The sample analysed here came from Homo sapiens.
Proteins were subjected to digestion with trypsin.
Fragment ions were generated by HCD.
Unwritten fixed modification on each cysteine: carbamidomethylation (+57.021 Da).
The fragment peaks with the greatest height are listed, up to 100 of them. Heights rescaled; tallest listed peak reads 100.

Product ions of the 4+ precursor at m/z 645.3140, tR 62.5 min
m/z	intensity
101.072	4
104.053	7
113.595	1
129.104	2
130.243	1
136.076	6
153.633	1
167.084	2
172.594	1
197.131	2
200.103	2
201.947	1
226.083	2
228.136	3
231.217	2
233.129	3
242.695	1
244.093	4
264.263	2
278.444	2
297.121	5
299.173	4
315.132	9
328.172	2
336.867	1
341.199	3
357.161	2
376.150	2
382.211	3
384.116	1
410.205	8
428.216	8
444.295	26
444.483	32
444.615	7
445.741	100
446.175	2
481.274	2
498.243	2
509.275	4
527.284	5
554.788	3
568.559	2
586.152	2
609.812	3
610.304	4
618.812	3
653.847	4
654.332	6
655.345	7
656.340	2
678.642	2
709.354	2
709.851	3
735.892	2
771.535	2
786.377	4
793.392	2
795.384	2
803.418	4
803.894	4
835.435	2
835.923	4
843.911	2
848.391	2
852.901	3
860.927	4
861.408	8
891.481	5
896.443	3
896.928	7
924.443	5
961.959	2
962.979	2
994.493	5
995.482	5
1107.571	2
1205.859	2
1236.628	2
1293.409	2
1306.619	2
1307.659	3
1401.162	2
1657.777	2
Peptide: ENALVQMADGNQAQLAMSHLN(+0.98)GHK (prob. 0.99)
Chemical formula: C106H172N34O37S2 | Theoretical neutral mass: 2577.2064 Da | Explained intensity: 35% | From protein: Polypyrimidine tract-binding protein 1 (PTBP1, P26599)
Matched peaks:
- Imm-Q, 101.072
- Imm-M, 104.053
- y1-H2O, 129.104
- b2-H2O, 226.083
- b2, 244.093
- b3-H2O, 297.121
- internal NAL, 299.173
- b3, 315.132
- y3, 341.199
- b4-H2O, 410.205
- b4, 428.216
- internal QMAD, 446.175
- y9 2+, 498.243
- b5-H2O, 509.275
- b5, 527.284
- y10 2+, 554.788
- y11-H2O 2+, 609.812
- y11-NH3 2+, 610.304
- y11 2+, 618.812
- y12 2+, 654.332
- b6, 655.345
- y13-H2O 2+, 709.354
- y13-NH3 2+, 709.851
- b7, 786.377
- y7, 793.392
- y15-NH3 2+, 795.384
- y15 2+, 803.894
- y16-NH3 2+, 852.901
- y16 2+, 861.408
- y17 2+, 896.928
- y8, 924.443
- y9, 995.482
- y11, 1236.628
- y12, 1307.659